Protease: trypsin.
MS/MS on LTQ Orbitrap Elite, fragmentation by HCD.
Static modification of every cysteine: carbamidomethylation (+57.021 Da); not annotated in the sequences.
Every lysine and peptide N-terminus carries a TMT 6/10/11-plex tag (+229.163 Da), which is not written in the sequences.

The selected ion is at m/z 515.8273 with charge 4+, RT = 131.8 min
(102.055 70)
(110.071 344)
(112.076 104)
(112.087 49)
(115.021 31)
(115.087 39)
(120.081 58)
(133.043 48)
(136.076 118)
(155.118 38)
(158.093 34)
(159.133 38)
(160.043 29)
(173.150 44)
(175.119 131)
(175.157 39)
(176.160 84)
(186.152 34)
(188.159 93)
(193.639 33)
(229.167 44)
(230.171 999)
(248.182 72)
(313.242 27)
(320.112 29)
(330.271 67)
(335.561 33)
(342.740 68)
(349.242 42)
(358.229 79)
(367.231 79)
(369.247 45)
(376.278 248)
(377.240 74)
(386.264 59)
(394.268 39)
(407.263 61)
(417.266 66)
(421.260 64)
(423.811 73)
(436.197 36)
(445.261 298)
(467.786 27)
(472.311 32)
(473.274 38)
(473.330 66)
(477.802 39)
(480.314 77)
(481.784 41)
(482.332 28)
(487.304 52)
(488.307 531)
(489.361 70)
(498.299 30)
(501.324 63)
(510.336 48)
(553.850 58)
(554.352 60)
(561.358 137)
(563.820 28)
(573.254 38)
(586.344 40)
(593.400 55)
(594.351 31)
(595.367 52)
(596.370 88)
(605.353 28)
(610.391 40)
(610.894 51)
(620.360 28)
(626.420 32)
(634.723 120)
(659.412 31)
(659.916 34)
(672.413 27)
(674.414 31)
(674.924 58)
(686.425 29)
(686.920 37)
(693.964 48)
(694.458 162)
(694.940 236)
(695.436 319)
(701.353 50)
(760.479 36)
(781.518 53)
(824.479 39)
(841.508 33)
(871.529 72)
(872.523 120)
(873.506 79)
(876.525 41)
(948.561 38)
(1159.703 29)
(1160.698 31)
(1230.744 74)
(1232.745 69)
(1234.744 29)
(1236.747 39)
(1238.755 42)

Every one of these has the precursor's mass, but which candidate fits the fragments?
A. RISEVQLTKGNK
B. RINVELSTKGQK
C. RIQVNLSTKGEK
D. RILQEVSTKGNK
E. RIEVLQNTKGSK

B: RINVELSTKGQK. Per candidate, the matched b and y ions number 3 for A, 12 for B, 5 for C, 4 for D and 3 for E.

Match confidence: 0.99
Ion assignments:
* 102.06 = immonium E
* 112.09 = immonium R-17
* 193.64 = b1^2
* 230.17 = cleaved tag
* 376.28 = y1
* 386.26 = b1
* 407.26 = y7^3
* 421.26 = b5^2
* 477.80 = b6^2
* 482.33 = b2-17
* 487.30 = y2-17
* 501.32 = y5-18^2
* 510.34 = y5^2
* 553.85 = y6^2
* 554.35 = y6^2 13C
* 561.36 = y3
* 596.37 = b3-17
* 610.39 = y7^2
* 610.89 = y7^2 13C
* 674.92 = y8^2
* 694.46 = b4-18
* 695.44 = b4-17
* 824.48 = b5-17
* 841.51 = b5